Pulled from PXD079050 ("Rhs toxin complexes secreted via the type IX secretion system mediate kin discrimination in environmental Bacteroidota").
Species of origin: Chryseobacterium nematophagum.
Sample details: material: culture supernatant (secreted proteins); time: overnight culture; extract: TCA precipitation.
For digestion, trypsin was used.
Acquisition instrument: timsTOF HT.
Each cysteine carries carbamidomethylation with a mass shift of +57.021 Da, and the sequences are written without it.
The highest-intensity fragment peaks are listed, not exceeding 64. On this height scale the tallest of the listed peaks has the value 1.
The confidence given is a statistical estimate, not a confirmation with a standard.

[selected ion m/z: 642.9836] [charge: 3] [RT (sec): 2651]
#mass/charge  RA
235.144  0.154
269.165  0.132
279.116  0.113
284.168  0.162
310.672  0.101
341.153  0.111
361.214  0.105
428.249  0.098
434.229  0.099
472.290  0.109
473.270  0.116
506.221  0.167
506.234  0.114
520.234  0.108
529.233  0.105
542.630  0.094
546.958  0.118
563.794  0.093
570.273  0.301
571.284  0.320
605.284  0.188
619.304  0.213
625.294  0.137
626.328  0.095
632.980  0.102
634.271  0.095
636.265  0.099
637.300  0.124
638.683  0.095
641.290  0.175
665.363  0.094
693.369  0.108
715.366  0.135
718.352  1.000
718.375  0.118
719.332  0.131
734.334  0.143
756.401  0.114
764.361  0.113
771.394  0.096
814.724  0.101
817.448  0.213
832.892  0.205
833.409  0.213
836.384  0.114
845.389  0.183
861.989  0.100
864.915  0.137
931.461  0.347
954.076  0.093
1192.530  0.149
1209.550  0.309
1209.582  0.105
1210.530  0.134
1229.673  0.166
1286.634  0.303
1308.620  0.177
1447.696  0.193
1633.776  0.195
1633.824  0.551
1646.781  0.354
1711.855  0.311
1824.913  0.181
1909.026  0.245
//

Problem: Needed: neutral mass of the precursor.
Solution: 1925.929 Da [(m/z − 1.00728) × 3].

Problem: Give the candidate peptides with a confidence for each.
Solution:
* YVENLVDYNVFTEGHK	firm

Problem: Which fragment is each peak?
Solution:
718.352 → y6
1646.781 → y14-H2O
931.461 → y8
571.284 → y5
1209.550 → y10
619.304 → b5
833.409 → b7
832.892 → y14^2
605.284 → y10^2
1308.620 → y11
506.221 → b4
284.168 → y2
235.144 → a2
1192.530 → b10-NH3
637.300 → p-NH3^3
718.375 → b6
1209.582 → b10